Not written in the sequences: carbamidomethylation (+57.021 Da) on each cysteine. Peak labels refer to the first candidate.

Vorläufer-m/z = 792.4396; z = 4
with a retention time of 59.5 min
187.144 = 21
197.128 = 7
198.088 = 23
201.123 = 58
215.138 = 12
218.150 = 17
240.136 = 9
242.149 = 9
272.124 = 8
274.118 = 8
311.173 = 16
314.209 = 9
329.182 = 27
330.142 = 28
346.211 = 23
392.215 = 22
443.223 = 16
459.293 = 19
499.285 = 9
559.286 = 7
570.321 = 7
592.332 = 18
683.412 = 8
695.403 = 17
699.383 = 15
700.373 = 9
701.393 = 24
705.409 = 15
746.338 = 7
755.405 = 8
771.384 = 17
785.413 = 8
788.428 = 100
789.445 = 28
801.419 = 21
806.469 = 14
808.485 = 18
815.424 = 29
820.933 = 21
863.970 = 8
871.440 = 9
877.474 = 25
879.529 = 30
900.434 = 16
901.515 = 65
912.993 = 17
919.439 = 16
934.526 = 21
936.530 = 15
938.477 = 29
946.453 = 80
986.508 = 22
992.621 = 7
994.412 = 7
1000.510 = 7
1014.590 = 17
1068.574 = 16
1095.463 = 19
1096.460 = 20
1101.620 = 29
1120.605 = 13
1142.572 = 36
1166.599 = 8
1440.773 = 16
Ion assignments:
197.128 int. PV
201.123 b2
218.150 y2
242.149 int. LQ
272.124 int. EAA
314.209 b3
329.182 y3-NH3
330.142 int. SNQ
346.211 y3
443.223 int. ISNQ
459.293 y4
499.285 y9-NH3 2+
570.321 y5-NH3
701.393 y6
785.413 b14 2+
788.428 y7
815.424 b7
820.933 b15 2+
877.474 b16 2+
901.515 y8
912.993 b17 2+
946.453 b8
1014.590 y9
1068.574 b20-NH3 2+
1101.620 y10
1142.572 b10
Hits:
* SLIEDKEMPVKVEAALALQSLISNQIQAK (99%)
Formula: C139H240N36O45S
Calculated mass: 3165.7319 Da
Intensity explained: 55%
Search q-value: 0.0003
Species: Homo sapiens
Residues whose order the peaks leave open: S1-L2, E4-E7, P9-V10, K11-A14, L18-Q19, N24-Q25, A28-K29

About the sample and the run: Species sampled: Homo sapiens. Sample details: strain: HUDEP-2. Digestion enzyme: trypsin. Instrument: Q Exactive (fragmentation by HCD).